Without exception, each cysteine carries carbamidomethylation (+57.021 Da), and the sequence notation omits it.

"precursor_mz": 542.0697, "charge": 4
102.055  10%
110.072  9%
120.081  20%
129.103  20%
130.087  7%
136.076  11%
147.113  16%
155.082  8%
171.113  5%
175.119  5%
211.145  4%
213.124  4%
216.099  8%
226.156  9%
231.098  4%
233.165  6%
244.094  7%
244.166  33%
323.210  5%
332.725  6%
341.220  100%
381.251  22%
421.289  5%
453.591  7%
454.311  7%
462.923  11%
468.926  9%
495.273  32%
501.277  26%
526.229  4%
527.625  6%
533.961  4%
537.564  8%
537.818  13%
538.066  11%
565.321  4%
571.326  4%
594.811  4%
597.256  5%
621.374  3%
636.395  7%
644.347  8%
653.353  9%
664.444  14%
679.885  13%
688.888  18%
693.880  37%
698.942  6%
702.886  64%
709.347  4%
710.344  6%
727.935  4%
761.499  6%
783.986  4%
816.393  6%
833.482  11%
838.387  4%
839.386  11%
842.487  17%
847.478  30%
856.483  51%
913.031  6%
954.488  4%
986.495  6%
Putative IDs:
1) EEERPKPSRPVVPPLIPPK 0.99
PTMs: none | Molecular formula: C99H165N27O27 | Bond coverage: 9 of 18 | Protein: Troponin T, slow skeletal muscle (Tnnt1, O88346) | Species: Mus musculus | Neutral mass: 2164.250 Da
Peak labels:
102.055  10% [a1]
110.072  9% [n/a]
120.081  20% [n/a]
129.103  20% [y1-H2O]
130.087  7% [y1-NH3]
136.076  11% [n/a]
147.113  16% [y1]
155.082  8% [n/a]
171.113  5% [y3 2+]
175.119  5% [n/a]
211.145  4% [internal PL]
213.124  4% [n/a]
216.099  8% [n/a]
226.156  9% [y2-H2O]
231.098  4% [a2]
233.165  6% [n/a]
244.094  7% [n/a]
244.166  33% [y2]
323.210  5% [y3-H2O]
332.725  6% [y6 2+]
341.220  100% [y3]
381.251  22% [y7 2+]
421.289  5% [n/a]
453.591  7% [n/a]
454.311  7% [n/a]
462.923  11% [n/a]
468.926  9% [b12 3+]
495.273  32% [n/a]
501.277  26% [b13 3+]
526.229  4% [b4-H2O]
527.625  6% [n/a]
533.961  4% [n/a]
537.564  8% [p-H2O 4+]
537.818  13% [p-NH3 4+]
538.066  11% [p-NH3 4+ 13C]
565.321  4% [n/a]
571.326  4% [b15 3+]
594.811  4% [b10-H2O 2+]
597.256  5% [n/a]
621.374  3% [n/a]
636.395  7% [y17 3+]
644.347  8% [b11-H2O 2+]
653.353  9% [b11 2+]
664.444  14% [y6]
679.885  13% [n/a]
688.888  18% [n/a]
693.880  37% [b12-H2O 2+]
698.942  6% [y13 2+]
702.886  64% [b12 2+]
709.347  4% [n/a]
710.344  6% [n/a]
727.935  4% [n/a]
761.499  6% [y7]
783.986  4% [n/a]
816.393  6% [n/a]
833.482  11% [n/a]
838.387  4% [n/a]
839.386  11% [n/a]
842.487  17% [n/a]
847.478  30% [b15-H2O 2+]
856.483  51% [b15 2+]
913.031  6% [b16 2+]
954.488  4% [n/a]
986.495  6% [n/a]

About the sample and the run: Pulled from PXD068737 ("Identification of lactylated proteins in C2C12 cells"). Derived from Mus musculus. Experimental condition: strain: C2C12; material: cells; treatment: lactate; dose: 50 mM; extract: anti-lactyl-lysine immunoprecipitation. The protease used was trypsin. Which instrument and fragmentation? Orbitrap Exploris 480 and HCD.